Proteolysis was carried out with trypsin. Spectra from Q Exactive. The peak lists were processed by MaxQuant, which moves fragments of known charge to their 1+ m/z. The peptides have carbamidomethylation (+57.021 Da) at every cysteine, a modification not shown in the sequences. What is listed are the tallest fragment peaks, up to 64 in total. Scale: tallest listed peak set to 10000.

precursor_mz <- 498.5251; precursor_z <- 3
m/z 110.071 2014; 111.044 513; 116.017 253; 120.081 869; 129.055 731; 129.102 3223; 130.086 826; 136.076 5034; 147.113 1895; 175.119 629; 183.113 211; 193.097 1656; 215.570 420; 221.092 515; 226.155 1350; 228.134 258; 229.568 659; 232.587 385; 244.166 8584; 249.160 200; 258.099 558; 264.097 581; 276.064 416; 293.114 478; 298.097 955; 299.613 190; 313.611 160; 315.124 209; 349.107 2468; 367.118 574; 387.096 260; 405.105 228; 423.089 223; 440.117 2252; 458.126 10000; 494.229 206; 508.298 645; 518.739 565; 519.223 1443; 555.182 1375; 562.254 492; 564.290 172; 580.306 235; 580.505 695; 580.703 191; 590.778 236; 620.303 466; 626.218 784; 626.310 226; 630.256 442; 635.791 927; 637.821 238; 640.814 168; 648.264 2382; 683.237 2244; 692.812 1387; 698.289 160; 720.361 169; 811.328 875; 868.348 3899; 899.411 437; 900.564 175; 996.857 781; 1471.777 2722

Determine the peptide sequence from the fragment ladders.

Precursor at m/z 498.5251 and 3+, hence neutral mass 1492.553 Da.

y series from the C-terminal end, starting value H2O + H+ (19.018):
y1 147.113: +128.095 = K
y2 244.166: +97.053 = P
y4 519.223: +275.057 = a gap, perhaps C(+57.02) + D
y5 648.264: +129.041 = E
y6 811.328: +163.064 = Y
y7 868.348: +57.020 = G
Step from the final y ion to the whole peptide (MH+): 625.21 = unidentified residues

Starting from a proton (1.007), the b series reads from the N-terminus:
b2 298.097: +297.090 = a gap, perhaps C(+57.02) + H
b3 458.126: +160.029 = C(+57.02)
b4 555.182: +97.056 = P
b5 626.218: +71.036 = A
b6 683.237: +57.019 = G

Result: (297.090 Da)CPAGYE(275.057 Da)PK, incomplete where a mass is shown.

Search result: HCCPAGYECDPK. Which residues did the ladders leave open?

HC(+57.02) accounts for the 297.090 gap (calc. 297.090).
C(+57.02)D accounts for the 275.057 gap (calc. 275.058).
Calculated mass 1492.553 Da; observed 1492.553 Da.

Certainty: confident
Peak assignments: [(110.071, "imm. H"), (129.102, "y1-H2O"), (130.086, "y1-NH3"), (136.076, "imm. Y"), (147.113, "y1"), (193.097, "internal-GY-CO"), (221.092, "internal-GY"), (226.155, "y2-H2O"), (229.568, "b3^2+"), (244.166, "y2"), (276.064, "internal-CD"), (293.114, "internal-YE"), (298.097, "b2"), (313.611, "b5^2+"), (387.096, "internal-ECD-H2O"), (405.105, "internal-ECD"), (440.117, "b3-H2O"), (458.126, "b3"), (519.223, "y4"), (555.182, "b4"), (626.218, "b5"), (630.256, "y5-H2O"), (648.264, "y5"), (683.237, "b6"), (811.328, "y6"), (868.348, "y7")]